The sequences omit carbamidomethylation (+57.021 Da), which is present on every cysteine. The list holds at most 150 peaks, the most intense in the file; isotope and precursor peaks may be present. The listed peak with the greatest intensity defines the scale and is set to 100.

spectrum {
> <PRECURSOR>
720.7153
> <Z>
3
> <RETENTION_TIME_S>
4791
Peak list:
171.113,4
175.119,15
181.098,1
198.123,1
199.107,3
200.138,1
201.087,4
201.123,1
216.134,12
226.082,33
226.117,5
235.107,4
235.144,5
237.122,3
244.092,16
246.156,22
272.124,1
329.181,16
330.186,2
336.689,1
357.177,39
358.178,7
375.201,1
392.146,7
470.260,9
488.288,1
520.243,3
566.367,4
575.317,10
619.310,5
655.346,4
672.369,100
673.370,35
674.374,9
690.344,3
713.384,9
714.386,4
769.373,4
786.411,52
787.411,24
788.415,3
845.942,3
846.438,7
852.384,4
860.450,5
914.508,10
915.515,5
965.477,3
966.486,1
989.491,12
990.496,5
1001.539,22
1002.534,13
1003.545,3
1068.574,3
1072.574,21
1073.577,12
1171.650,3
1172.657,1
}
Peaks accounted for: 175.12 is y1 | 246.16 is y2 | 375.20 is y3 | 488.29 is y4 | 575.32 is y5 | 672.37 is y6 | 336.69 is y6(2+) | 786.41 is y7 | 914.51 is y8 | 1001.54 is y9 | 1072.57 is y10 | 1171.65 is y11 | 845.94 is y15(2+) | 244.09 is b2 | 357.18 is b3 | 470.26 is b4 | 713.38 is b6 | 860.45 is b7 | 989.49 is b8 | 655.35 is y6-NH3 | 769.37 is y7-NH3 | 226.08 is b2-H2O | 329.18 is a3 | 171.11 is internal-VA | 198.12 is internal-SK-H2O | 201.09 is internal-EA | 201.12 is internal-SL | 216.13 is internal-SK | 392.15 is internal-DFE | 520.24 is internal-KDFE | 330.19 is a3+i | 358.18 is b3+i | 673.37 is y6+i | 674.37 is y6+2i | 714.39 is b6+i | 787.41 is y7+i | 788.42 is y7+2i | 915.52 is y8+i | 990.50 is b8+i | 1002.53 is y9+i | 1003.55 is y9+2i | 1073.58 is y10+i | 1172.66 is y11+i
Likeliest peptide: [+42.0106]-SNLLKDFEVASKNPSLEAR - near certain
Chemical formula: C94H154N26O32; Monoisotopic mass: 2159.1222 Da; Error: +0.8 ppm; Intensity explained: 92%; Cleavages seen: 16 of 18; Precursor neutral mass: 2159.124 Da; Order not shown by the fragments: S1-N2, K5-D6

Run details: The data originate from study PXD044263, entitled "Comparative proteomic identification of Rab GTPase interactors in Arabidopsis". The sample under study is from Arabidopsis thaliana. Sample details: strain: Col-0; material: roots; treatment: naphthyl acetic acid; dose: 5 µM; time: 3 days after treatment (17 days growth); medium: 0.3x Murashige and Skoog, 1% sucrose, liquid; extract: anti-GFP co-immunoprecipitation of crosslinked microsomes. For digestion, trypsin was used. Source instrument: Q Exactive.